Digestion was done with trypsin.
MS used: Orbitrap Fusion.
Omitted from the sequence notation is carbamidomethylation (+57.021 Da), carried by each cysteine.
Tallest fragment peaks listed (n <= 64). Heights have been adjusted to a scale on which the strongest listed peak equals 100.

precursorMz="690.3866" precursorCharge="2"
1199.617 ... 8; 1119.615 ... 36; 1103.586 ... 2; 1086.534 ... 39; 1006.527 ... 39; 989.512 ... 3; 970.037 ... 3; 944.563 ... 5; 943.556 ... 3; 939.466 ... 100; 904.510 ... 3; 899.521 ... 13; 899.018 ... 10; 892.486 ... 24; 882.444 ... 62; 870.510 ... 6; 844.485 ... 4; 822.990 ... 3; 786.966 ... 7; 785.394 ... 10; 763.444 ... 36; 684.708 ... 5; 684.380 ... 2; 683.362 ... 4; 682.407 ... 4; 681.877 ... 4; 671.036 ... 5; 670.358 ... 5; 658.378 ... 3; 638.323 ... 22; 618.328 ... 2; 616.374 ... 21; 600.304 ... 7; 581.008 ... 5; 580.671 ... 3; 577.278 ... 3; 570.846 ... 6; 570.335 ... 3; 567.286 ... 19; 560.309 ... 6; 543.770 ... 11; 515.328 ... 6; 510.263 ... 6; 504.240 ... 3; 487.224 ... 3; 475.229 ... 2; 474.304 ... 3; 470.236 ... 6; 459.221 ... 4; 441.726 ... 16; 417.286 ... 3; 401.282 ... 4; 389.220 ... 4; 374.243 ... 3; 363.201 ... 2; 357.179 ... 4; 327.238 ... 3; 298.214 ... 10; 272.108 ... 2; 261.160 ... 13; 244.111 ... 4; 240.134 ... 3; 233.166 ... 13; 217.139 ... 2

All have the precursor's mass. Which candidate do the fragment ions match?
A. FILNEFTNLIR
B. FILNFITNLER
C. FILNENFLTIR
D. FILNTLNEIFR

The answer is A. b and y ions that find a matching peak: 10 for A, 6 for B, 7 for C and 6 for D.

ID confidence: almost certain
What each peak is: 233.166 = a2 | 261.160 = b2 | 374.243 = b3 | 401.282 = y3 | 504.240 = int(LNEF) | 515.328 = y4 | 560.309 = y9++ | 600.304 = b5-NH3 | 616.374 = y5 | 681.877 = precursor-NH3++ | 763.444 = y6 | 892.486 = y7 | 1006.527 = y8 | 1119.615 = y9